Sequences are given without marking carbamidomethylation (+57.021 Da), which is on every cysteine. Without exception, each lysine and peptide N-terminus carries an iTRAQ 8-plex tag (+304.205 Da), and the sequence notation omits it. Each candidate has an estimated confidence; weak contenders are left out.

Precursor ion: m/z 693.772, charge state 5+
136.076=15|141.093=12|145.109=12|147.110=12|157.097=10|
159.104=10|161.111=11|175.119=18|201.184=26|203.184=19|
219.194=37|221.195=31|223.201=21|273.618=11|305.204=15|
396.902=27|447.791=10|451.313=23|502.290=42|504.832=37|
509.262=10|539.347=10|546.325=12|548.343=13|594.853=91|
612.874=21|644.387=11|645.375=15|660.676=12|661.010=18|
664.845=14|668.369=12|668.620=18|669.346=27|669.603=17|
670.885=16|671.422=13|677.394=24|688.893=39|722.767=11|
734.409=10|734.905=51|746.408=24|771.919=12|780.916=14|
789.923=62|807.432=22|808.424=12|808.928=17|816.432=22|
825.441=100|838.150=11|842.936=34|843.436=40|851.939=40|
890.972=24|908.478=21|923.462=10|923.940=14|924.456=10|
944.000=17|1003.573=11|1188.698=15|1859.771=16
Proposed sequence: TGKLSEEDM(ox)SLASDSTPAANKIDR, probability 99%
Elemental formula: C124[13C]21H246N39[15N]3O52S
Bond coverage: 14 of 23
Explained peaks: 175.119 = y1 | 546.325 = y7^2 | 1188.698 = y8 | 594.853 = y8^2 | 396.902 = y8^3 | 645.375 = y9^2 | 688.893 = y10^2 | 746.408 = y11^2 | 789.923 = y12^2 | 825.441 = y13^2 | 504.832 = b4^2 | 612.874 = b6^2 | 677.394 = b7^2 | 734.905 = b8^2 | 808.424 = b9^2 | 851.939 = b10^2 | 908.478 = b11^2 | 944.000 = b12^2 | 1003.573 = y6-NH3 | 502.290 = y6-NH3^2 | 780.916 = y12-H2O^2 | 816.432 = y13-H2O^2 | 539.347 = b5-H2O^2 | 842.936 = b10-H2O^2 | 843.436 = b10-NH3^2 | 808.928 = b9^2 M+1

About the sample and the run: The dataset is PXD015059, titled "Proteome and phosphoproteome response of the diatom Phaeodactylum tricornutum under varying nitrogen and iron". This sample is of Phaeodactylum tricornutum origin. Sample conditions: material: cells; fraction: fraction 1. The instrument was LTQ Orbitrap Velos.